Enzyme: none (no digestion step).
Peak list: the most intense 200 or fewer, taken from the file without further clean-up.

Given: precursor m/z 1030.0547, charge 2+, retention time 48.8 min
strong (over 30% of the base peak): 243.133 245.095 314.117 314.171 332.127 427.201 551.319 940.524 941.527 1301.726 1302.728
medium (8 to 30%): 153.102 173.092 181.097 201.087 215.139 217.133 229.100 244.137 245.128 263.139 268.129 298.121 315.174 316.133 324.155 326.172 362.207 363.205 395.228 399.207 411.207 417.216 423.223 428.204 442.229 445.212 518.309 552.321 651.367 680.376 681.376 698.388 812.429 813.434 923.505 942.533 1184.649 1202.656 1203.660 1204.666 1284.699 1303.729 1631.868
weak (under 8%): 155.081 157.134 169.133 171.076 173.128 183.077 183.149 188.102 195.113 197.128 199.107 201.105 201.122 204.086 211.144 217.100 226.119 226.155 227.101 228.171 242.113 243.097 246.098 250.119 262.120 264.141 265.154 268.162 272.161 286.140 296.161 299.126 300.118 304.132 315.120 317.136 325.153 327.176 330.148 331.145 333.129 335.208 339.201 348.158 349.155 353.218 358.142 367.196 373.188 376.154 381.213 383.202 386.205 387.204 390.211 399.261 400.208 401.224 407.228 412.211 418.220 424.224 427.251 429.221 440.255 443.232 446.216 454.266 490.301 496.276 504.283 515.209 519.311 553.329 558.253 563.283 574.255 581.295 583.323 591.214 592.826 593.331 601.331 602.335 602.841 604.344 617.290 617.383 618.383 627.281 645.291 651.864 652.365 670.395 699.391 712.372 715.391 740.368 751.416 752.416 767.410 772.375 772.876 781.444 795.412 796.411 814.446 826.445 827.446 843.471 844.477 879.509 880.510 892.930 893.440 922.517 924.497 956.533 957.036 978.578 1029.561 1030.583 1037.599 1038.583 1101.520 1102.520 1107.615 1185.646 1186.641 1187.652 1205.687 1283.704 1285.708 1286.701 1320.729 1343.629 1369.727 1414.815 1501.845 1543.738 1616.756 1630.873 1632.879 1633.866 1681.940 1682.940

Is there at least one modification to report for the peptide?
Yes (oxidation on M5).

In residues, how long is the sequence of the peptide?
18 amino acid residues.

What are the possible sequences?
* EAIPM[+15.9949]SIPPEVKFNKPFV - near certain, 99%

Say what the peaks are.
265.15: y2
362.21: y3
490.30: y4
604.34: y5
751.42: y6
879.51: y7
978.58: y8
1107.62: y9
1301.73: y11
651.37: y11++
1414.82: y12
1501.85: y13
201.09: b2
314.17: b3
645.29: b6
1283.70: y11-H2O
1284.70: y11-NH3
1630.87: y14-H2O
1681.94: y15-CH4SO
183.08: b2-H2O
296.16: b3-H2O
581.30: b6-CH4SO
627.28: b6-H2O
740.37: b7-H2O
173.09: a2
314.12: internal PM[+15.9949]S-H2O
324.16: internal PPE
326.17: internal PEV
330.15: internal M[+15.9949]SI-H2O
332.13: internal PM[+15.9949]S
348.16: internal M[+15.9949]SI
390.21: internal KFN
395.23: internal SIPP
423.22: internal PPEV
445.21: internal IPM[+15.9949]S
454.27: internal PEVK
504.28: internal EVKF
518.31: internal KFNK
551.32: internal PPEVK
601.33: internal PEVKF
698.39: internal PPEVKF
315.12: internal PM[+15.9949]S-H2O isotope
315.17: b3 isotope
327.18: internal PEV isotope
333.13: internal PM[+15.9949]S isotope
424.22: internal PPEV isotope
446.22: internal IPM[+15.9949]S isotope
519.31: internal KFNK isotope
552.32: internal PPEVK isotope
553.33: internal PPEVK 2nd isotope
651.86: y11++ isotope
652.37: y11++ 2nd isotope
699.39: internal PPEVKF isotope
752.42: y6 isotope
880.51: y7 isotope
1285.71: y11-NH3 isotope
1286.70: y11-NH3 2nd isotope
1302.73: y11 isotope
1303.73: y11 2nd isotope
1682.94: y15-CH4SO isotope

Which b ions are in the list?
b2, b3 and b6.

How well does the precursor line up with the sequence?
The mass error is +4.3 ppm, as the calculated m/z is 1030.0503.

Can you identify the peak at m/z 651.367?
The signal at m/z 651.367 corresponds to y11++, namely the last 11 residues (PPEVKFNKPFV), charge 2+.